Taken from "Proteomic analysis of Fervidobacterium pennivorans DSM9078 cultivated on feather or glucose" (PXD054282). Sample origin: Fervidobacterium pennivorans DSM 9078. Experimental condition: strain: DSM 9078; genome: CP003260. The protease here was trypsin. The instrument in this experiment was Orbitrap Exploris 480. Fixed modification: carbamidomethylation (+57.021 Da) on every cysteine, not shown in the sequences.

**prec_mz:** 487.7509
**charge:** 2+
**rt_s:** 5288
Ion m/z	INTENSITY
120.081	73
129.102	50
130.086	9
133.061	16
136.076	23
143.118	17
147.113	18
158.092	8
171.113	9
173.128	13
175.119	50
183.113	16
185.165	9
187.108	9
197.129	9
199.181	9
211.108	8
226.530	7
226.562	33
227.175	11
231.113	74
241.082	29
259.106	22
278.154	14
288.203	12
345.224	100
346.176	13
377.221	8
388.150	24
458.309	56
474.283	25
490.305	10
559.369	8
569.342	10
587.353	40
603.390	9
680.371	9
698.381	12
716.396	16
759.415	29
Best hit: [Gln->pyro-Glu]-QFEELGIR
Confidence in the match: confident, 99%
Could also be: none close
Modified residues: cyclisation to pyroglutamate on the N-terminus
Elemental formula: C44H67N11O14
Theoretical neutral mass: 973.4869 Da
Explained intensity: 57%
Cleavages seen: 6 of 7
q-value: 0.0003
Source protein: GMP synthase [glutamine-hydrolyzing] (guaA, H9UA61)
Protein's organism: Fervidobacterium pennivorans
Observed mass: 973.487 Da
Fragment matches: 175.12 [y1]; 288.20 [y2]; 345.22 [y3]; 458.31 [y4]; 587.35 [y5]; 716.40 [y6]; 259.11 [b2]; 388.15 [b3]; 158.09 [y1-NH3]; 569.34 [y5-H2O]; 698.38 [y6-H2O]; 231.11 [a2]; 143.12 [int. LG-CO]; 171.11 [int. LG]; 120.08 [F immonium]